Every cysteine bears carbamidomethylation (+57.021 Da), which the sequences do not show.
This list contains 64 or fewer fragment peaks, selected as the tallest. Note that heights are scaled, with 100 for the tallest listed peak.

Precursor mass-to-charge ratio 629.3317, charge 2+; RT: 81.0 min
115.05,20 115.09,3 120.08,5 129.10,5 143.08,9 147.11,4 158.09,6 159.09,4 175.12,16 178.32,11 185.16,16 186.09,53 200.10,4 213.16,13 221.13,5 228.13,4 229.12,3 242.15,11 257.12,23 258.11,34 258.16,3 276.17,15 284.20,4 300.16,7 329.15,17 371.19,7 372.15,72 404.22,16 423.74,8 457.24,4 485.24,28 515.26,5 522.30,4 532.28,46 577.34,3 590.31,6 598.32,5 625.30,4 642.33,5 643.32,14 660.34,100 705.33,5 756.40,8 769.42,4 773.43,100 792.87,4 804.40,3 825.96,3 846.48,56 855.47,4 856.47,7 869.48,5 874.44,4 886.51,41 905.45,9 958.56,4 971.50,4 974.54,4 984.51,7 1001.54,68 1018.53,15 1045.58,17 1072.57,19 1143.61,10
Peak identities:
175.12 y1 +R
276.17 y2 +T
404.22 y3 +Q
532.28 y4 +Q
660.34 y5 +Q
773.43 y6 +L
886.51 y7 +L
1001.54 y8 +D
1072.57 y9 +A
1143.61 y10 +A
115.05 b1 +[Carbamyl]-A
186.09 b2 +A
257.12 b3 +A
372.15 b4 +D
485.24 b5 +L
598.32 b6 +L
515.26 y4-NH3
642.33 y5-H2O
643.32 y5-NH3
756.40 y6-NH3
869.48 y7-NH3
984.51 y8-NH3
158.09 a2
457.24 a5
115.09 int(AA-CO)
143.08 int(AA)
229.12 int(DL)
242.15 int(LQ)
258.11 int(AAD)
300.16 int(ADL)
371.19 int(AADL)
Call: [Carbamyl]-AAADLLQQQTR - fairly high, 90%
PTMs: carbamylation on the N-terminus | Chemical formula: C51H88N18O19 | Share of listed intensity explained: 74% | Bonds covered: 10 of 10 | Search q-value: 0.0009 | Precursor neutral mass: 1256.649 Da | Order taken from the database: none

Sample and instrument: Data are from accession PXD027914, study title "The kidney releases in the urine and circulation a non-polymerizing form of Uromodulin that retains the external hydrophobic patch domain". The sample: organism: Homo sapiens; method: Orbitrap Fusion Lumos, trypsin digest, EThcD. The digest was prepared with trypsin. For these spectra the fragmentation method was HCD.